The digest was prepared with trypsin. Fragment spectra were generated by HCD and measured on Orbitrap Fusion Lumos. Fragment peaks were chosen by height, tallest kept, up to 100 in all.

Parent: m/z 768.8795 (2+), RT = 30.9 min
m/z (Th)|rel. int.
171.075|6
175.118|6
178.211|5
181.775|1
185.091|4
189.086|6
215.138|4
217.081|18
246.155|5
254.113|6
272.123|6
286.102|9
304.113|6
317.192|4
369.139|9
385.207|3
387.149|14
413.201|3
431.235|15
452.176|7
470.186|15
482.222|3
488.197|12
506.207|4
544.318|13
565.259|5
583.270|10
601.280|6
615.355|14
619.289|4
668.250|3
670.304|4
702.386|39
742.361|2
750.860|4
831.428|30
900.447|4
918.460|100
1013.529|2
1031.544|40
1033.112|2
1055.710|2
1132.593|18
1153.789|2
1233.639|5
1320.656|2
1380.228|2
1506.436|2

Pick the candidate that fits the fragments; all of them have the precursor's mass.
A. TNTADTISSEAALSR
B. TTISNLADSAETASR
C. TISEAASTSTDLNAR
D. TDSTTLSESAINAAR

It's D: TDSTTLSESAINAAR. Matched b and y ion counts: 1 for A, 1 for B, 3 for C and 16 for D.

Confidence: 0.99
Labelled peaks: 175.12: y1, 189.09: a2, 215.14: internal TL, 217.08: b2, 246.16: y2, 286.10: b3-18, 304.11: b3, 317.19: y3, 387.15: b4-18, 431.24: y4, 488.20: b5-18, 506.21: b5, 544.32: y5, 601.28: b6-18, 615.36: y6, 619.29: b6, 702.39: y7, 831.43: y8, 900.45: y9-18, 918.46: y9, 1013.53: y10-18, 1031.54: y10, 1132.59: y11, 1233.64: y12